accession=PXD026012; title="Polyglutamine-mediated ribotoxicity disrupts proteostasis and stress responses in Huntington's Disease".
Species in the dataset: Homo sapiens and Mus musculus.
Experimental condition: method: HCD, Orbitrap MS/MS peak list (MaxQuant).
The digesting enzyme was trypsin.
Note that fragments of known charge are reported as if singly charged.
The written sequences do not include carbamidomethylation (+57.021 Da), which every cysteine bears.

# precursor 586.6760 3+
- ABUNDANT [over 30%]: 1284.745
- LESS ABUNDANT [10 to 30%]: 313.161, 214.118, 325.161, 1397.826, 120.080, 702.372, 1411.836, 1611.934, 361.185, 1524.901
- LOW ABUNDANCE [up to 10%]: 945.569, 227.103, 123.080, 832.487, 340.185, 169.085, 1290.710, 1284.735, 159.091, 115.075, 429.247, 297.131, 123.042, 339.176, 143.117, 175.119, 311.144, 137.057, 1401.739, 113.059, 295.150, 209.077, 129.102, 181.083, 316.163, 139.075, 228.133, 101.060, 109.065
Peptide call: VNFLPEIITLSKEVR (90%)
Elemental formula: C81H136N20O23 | Error: -1.4 ppm | Bond coverage: 6 of 14 | Neutral mass: 1757.006 Da | Order not shown by the fragments: V1-N2, P5-I7, T9-V14
Peak identities: 175.119 -> y1, 832.487 -> y7, 945.569 -> y8, 1284.745 -> y11, 1397.826 -> y12, 214.118 -> b2, 361.185 -> b3, 227.103 -> PE internal, 340.185 -> LPE internal, 120.080 -> imm. F